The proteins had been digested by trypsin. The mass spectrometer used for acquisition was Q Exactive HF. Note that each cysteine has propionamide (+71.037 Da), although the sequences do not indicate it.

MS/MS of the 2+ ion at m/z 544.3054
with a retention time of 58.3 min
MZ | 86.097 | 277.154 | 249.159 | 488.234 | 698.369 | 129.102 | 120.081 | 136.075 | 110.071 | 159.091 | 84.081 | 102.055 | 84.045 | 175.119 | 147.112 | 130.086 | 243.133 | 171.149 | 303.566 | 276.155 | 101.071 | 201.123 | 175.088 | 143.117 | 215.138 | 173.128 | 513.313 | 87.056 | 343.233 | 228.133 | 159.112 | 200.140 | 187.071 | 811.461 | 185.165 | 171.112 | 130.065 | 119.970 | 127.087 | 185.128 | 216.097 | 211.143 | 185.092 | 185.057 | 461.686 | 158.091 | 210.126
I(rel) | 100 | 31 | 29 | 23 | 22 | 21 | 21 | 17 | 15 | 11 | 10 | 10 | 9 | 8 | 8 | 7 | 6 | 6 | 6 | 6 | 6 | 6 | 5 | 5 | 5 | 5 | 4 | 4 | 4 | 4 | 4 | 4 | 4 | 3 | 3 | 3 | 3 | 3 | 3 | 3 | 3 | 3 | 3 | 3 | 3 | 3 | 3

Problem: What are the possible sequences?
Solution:
1. LYLPDPLEK, 0.95

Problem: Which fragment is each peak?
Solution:
86.097	immonium L/I
277.154	b2+
249.159	a2+
698.369	y6+
129.102	y1-H2O+
136.075	immonium Y
84.081	immonium K-NH3
102.055	immonium E
84.045	immonium E-H2O
147.112	y1+
130.086	y1-NH3+
243.133	int LE
276.155	y2+
215.138	int LE-CO
811.461	y7+
211.143	int LP

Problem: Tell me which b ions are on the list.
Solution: b2.

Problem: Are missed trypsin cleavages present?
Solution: There are none.

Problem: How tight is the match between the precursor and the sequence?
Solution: Calculation gives m/z 544.3053, hence an error of +0.1 ppm.